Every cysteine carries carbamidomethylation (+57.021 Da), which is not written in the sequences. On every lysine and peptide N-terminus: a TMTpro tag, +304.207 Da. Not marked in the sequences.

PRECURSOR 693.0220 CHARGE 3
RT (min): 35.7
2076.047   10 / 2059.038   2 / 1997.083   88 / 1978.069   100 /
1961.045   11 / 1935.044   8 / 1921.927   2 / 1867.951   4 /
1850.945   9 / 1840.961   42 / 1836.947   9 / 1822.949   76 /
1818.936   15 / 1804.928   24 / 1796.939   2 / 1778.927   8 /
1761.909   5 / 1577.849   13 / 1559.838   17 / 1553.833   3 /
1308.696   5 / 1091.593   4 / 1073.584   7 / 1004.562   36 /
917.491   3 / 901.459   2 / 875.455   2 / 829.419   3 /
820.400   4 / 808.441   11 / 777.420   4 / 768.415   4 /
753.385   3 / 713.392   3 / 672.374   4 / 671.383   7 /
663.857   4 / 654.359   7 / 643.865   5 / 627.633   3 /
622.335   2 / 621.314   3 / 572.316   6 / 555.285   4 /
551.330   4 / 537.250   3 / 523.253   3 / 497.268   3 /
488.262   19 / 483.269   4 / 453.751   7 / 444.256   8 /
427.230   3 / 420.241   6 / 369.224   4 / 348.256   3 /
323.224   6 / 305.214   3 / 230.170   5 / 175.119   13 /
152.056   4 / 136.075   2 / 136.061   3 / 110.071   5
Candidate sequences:
- DTTQRS[Phospho]PVHVQPTAR (99%)
Modified residues: phosphorylation on S6
Calculated mass: 2076.0438 Da
Precursor mass error: +0.2 ppm
Matched intensity: 26%
Backbone bonds with an ion: 9 of 14
Protein: AHNAK nucleoprotein 2 (Ahnak2, A0A7N9VR94)
Species: Mus musculus
Measured neutral mass: 2076.044 Da
Peak identities: 110.07: immonium H | 175.12: y1 | 305.21: cleaved tag | 420.24: b1 | 427.23: y4-NH3 | 444.26: y4 | 453.75: b5 2+ | 488.26: b6-H3PO4 2+ | 537.25: b6 2+ | 555.29: y5-NH3 | 572.32: y5 | 622.34: b3 | 654.36: y6-NH3 | 671.38: y6 | 768.42: b11-H3PO4 2+ | 808.44: y7 | 820.40: y14-H2O 2+ | 1004.56: y9 | 1073.58: y10-H3PO4 | 1308.70: b9-H3PO4 | 1559.84: y14-H3PO4

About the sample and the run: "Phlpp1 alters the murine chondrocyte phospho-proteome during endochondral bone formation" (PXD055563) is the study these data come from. The sample originates from Mus musculus. Recorded for this sample: material: chondrocytes; extract: phosphopeptide enriched (Fe-NTA); fraction: 11. Cleaved with trypsin. Acquisition was done on Orbitrap Fusion Lumos.